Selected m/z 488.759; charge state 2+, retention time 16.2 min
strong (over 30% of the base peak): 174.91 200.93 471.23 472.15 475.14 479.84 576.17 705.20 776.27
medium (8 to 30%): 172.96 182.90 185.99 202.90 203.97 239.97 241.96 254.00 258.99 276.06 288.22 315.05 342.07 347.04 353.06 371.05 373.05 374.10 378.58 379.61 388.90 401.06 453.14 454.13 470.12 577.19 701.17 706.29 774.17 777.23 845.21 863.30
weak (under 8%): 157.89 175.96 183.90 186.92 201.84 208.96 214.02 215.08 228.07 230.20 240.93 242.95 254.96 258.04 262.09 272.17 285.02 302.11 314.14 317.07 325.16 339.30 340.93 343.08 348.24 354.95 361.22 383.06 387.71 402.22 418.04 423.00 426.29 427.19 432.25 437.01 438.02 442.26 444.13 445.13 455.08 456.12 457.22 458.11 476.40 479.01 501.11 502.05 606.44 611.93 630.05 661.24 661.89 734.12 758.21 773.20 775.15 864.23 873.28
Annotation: y1+ 174.91, y2+ 276.06, y3+ 347.04, y4+ 475.14, y5+ 576.17, y6+ 705.20, y6++ 353.06, y7+ 776.27, y8+ 863.30, b2+ 200.93, b4+ 401.06, b5+ 502.05, b7+ 701.17, y2-H2O+ 258.04, y2-NH3+ 258.99, y4-NH3+ 458.11, y7-H2O+ 758.21, b2-H2O+ 182.90, b3-H2O+ 254.00, b4-H2O+ 383.06, a2+ 172.96, a4+ 373.05, precursor-H2O++ 479.84, b4+ iso1 402.22, y5+ iso1 577.19, y6+ iso1 706.29, y7+ iso1 777.23, y8+ iso1 864.23
Possible peptides:
#1 LSAETQATR - confident
Modified residues: none | Formula: C39H69N13O16 | Calculated mass: 975.4985 Da | Bond coverage: 8 of 8 | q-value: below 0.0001 | From protein: Flagellar basal-body rod protein FlgF (flgF, P75938) | Taxon: Escherichia coli

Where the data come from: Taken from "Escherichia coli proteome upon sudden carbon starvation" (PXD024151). The sample was taken from Escherichia coli. The study compares the proteome of Escherichia coli in exponential growth in LB with cells that were suddenly shifted to carbon-free M9 salts for 4 hours. Each condition has two biological replicates, analysed label-free. Experimental condition: material: cells. Protease for the digest: trypsin. The instrument was LTQ Orbitrap Elite, and the fragmentation method was CID. Fragments were measured at unit resolution, so match them within 0.5 m/z.